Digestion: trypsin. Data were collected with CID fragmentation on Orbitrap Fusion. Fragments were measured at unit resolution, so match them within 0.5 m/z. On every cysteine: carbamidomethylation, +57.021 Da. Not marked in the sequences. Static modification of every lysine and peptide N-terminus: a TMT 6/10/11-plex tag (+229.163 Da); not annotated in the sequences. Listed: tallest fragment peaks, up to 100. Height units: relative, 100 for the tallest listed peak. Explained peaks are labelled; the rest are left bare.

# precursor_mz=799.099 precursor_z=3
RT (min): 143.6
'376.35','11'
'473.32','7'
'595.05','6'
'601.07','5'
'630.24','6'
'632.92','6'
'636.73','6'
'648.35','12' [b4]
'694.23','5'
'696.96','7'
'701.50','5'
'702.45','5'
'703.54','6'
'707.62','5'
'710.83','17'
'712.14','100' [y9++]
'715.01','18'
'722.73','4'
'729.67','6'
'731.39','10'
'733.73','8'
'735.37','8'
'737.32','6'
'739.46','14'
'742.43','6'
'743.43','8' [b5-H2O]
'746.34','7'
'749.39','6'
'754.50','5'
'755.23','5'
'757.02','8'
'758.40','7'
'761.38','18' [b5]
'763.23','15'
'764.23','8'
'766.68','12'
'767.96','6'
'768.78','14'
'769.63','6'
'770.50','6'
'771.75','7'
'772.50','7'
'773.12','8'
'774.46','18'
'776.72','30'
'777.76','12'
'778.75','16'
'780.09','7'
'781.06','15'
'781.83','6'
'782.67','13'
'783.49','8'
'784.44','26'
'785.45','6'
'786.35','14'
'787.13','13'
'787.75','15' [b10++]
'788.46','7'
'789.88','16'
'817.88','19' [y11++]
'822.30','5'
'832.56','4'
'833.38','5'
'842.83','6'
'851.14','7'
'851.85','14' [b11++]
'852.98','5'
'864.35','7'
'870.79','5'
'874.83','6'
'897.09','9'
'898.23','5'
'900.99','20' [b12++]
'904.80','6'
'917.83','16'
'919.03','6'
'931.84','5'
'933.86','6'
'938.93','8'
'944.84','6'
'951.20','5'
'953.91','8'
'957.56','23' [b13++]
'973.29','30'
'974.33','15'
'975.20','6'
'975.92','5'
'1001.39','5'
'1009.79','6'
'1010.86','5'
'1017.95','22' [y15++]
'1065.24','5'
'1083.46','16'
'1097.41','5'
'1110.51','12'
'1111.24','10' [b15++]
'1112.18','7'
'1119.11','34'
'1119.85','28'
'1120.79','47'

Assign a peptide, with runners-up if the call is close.
MSLSLPDKNEQVLFCR - 99%